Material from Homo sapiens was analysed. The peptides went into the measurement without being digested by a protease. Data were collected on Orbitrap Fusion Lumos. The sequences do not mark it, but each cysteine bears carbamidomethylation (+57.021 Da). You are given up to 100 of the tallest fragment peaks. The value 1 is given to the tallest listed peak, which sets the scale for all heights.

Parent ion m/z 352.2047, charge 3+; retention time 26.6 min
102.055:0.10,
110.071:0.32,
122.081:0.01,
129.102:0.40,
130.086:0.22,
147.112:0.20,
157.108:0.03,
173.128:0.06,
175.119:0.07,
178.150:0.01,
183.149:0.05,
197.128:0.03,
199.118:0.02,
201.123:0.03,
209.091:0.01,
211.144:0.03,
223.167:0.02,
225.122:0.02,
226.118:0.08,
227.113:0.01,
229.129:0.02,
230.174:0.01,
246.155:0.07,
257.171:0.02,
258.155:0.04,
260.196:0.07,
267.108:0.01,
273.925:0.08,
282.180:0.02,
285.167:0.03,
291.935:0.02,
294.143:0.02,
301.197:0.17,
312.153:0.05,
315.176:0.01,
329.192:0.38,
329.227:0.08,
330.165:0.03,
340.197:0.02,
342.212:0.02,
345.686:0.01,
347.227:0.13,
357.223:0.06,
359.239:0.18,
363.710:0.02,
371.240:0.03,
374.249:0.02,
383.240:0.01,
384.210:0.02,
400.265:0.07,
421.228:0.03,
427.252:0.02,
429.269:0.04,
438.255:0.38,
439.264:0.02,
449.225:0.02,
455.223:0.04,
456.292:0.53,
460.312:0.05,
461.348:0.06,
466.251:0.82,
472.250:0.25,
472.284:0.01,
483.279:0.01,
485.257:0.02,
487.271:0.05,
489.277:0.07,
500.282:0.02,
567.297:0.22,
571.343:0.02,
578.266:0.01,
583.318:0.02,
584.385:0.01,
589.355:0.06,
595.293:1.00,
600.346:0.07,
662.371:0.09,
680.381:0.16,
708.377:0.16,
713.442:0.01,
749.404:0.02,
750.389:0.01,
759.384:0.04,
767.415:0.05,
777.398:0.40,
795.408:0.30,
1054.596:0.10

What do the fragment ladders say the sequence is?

With m/z 352.2047 and charge 3+, the precursor has a neutral mass of 1053.592 Da.

With water plus a proton (19.018) as the starting point, the y ladder from the C-terminus reads:
y1 147.112: +128.094 = K
y2 260.196: +113.084 = L/I
y3 347.227: +87.031 = S
y4 460.312: +113.085 = L/I
y5 589.355: +129.043 = E
Between the last y ion and the whole peptide (MH+): 465.24 = unidentified residues

b series, N-terminal residue first, counted from a proton (1.007):
b2 258.155: +257.148 = perhaps E + K, or R + T (order unknown)
b3 329.192: +71.037 = A
b4 466.251: +137.059 = H
b5 595.293: +129.042 = E
b6 708.377: +113.084 = L/I
b7 795.408: +87.031 = S
The last b ion falls 241.18 short of MH+ minus water, which corresponds to perhaps K + L/I (order unknown)

That gives {257.148}AHELSLK; these steps do not settle the rest. Each L may be isoleucine.

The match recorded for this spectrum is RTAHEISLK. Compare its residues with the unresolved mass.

257.148: RT, 257.149 by calculation
Its calculated mass is 1053.593 Da, and the precursor gives 1053.592.

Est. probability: 99%
Peaks accounted for:
595.29: b5
466.25: b4
777.40: b7-H2O
129.10: y1-H2O
329.19: b3
438.26: a4
110.07: H immonium
795.41: b7
567.30: a5
130.09: y1-NH3
147.11: y1
301.20: a3
708.38: b6
680.38: a6
347.23: y3
1054.60: parent
102.06: E immonium
260.20: y2
589.36: y5
173.13: int IS-CO
460.31: y4
767.42: a7
312.15: int EIS-H2O
258.16: b2
201.12: int IS
330.17: int EIS
449.23: b4-NH3
571.34: y5-H2O
363.71: y6++
578.27: b5-NH3
267.11: int HE
345.69: b6-H2O++